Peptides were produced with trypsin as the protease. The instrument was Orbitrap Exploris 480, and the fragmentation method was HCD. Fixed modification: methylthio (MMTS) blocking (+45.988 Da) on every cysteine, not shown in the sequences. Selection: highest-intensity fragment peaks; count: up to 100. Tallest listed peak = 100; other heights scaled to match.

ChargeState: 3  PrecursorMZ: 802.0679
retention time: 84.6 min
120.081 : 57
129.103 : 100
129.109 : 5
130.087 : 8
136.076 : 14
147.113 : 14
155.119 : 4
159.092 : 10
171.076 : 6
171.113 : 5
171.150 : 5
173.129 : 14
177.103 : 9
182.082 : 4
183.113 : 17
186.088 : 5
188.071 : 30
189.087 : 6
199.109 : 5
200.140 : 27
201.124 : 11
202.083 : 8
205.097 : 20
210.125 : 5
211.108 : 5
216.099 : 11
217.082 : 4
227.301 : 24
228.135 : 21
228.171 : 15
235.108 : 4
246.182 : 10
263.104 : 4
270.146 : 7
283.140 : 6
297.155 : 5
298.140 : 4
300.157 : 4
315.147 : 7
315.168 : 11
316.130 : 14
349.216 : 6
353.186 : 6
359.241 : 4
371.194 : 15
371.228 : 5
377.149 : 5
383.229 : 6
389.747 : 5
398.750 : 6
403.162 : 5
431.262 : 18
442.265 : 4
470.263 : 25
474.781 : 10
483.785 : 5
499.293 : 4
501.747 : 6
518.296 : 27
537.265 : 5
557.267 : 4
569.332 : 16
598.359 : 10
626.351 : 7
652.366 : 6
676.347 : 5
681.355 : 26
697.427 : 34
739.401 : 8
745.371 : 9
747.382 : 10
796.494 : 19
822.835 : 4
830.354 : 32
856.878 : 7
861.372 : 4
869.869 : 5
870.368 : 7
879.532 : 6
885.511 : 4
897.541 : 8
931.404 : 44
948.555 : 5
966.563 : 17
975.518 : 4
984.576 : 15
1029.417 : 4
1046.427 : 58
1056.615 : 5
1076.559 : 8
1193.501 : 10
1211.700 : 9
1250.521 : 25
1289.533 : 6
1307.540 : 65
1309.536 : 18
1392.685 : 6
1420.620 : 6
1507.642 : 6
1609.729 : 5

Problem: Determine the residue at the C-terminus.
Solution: Lysine, K.

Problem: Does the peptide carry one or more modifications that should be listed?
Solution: Modifications to report: none.

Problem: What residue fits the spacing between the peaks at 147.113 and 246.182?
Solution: The distance between the peaks is 99.069, which fits the residue mass of valine (V), 99.068.

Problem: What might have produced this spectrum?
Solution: VKPTTAVVTSLGGFDTCYSGQVK, 99%

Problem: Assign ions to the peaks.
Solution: 120.081 is imm F, 129.103 is y1-H2O, 130.087 is y1-NH3, 136.076 is imm Y, 147.113 is y1, 171.076 is internal TS-H2O, 171.113 is internal AV, 173.129 is internal VT-CO, 177.103 is internal GF-CO, 183.113 is internal VT-H2O, 186.088 is internal GQ, 189.087 is internal TS, 199.109 is internal PT, 200.140 is internal QV-CO, 201.124 is internal VT, 205.097 is internal GF, 217.082 is internal DT, 228.135 is internal QV, 228.171 is b2, 235.108 is internal FD-CO, 246.182 is y2, 263.104 is internal FD, 300.157 is internal PTT, 315.168 is internal SLGG, 349.216 is b7^2, 371.194 is internal PTTA, 371.228 is internal TAVV, 377.149 is internal GGFD, 389.747 is b8-H2O^2, 398.750 is b8^2, 431.262 is y4, 470.263 is internal PTTAV, 483.785 is b10-H2O^2, 518.296 is y5, 569.332 is b12-NH3^2, 598.359 is b6, 681.355 is y6, 697.427 is b7, 796.494 is b8, 830.354 is y7, 879.532 is b9-H2O, 897.541 is b9, 931.404 is y8, 966.563 is b10-H2O, 984.576 is b10, 1046.427 is y9, 1193.501 is y10, 1211.700 is b13, 1250.521 is y11, 1289.533 is y12-H2O, 1307.540 is y12, 1420.620 is y13, 1507.642 is y14

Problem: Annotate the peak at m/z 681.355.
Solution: The signal at m/z 681.355 is annotated y6: the last 6 residues (YSGQVK), charge 1+.

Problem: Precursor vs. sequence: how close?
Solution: The deviation from the calculated m/z of 802.0677 is +0.2 ppm.